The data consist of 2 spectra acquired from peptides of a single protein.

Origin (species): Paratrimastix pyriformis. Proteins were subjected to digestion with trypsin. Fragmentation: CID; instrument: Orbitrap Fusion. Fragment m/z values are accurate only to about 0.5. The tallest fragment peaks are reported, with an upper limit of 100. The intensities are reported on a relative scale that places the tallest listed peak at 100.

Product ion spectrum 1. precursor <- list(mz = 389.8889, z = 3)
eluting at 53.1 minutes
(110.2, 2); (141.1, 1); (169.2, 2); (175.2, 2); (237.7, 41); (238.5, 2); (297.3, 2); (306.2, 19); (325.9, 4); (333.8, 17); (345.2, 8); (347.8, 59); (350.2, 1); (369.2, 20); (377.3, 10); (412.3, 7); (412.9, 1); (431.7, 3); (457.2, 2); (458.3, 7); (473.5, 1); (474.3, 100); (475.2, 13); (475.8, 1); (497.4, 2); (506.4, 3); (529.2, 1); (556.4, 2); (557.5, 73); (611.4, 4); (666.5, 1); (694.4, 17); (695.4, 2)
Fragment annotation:
m/z 474.3: y4
m/z 557.5: b3
m/z 347.8: b4++
m/z 237.7: y4++
m/z 306.2: y2
m/z 694.4: b4
m/z 475.2: y4 iso1
m/z 377.3: y3
m/z 345.2: b1
m/z 412.3: y7++
m/z 458.3: b2
m/z 611.4: y5
m/z 431.7: b6++
m/z 297.3: y5-H2O++
m/z 457.2: y4-NH3
m/z 695.4: b4 iso1
m/z 110.2: Imm-H
Match: (tmt)-DIVHPAMR - 99%

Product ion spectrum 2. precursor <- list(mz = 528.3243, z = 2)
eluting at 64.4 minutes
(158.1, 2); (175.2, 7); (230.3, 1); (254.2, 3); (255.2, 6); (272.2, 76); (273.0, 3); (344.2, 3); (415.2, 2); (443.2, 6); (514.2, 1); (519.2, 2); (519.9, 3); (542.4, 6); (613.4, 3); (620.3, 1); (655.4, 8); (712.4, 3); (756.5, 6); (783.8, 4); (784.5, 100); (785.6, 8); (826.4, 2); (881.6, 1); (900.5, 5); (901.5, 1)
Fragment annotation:
m/z 784.5: b5
m/z 272.2: y2
m/z 655.4: b4
m/z 785.6: b5 iso1
m/z 175.2: y1
m/z 255.2: y2-NH3
m/z 443.2: b2
m/z 542.4: b3
m/z 756.5: a5
m/z 254.2: y2-H2O
m/z 344.2: b1
m/z 712.4: y6
m/z 613.4: y5
m/z 519.2: precursor-H2O++
m/z 415.2: a2
m/z 158.1: y1-NH3
Match: (tmt)-NVVLEPR - 99%

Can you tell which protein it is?
T-complex protein 1 subunit gamma (PAPYR_254, A0ABQ8UV95).

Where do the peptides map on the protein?
DIVHPAMR (234-241), NVVLEPR (411-417).

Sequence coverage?
Coverage by residue: 15 of 564 (3%).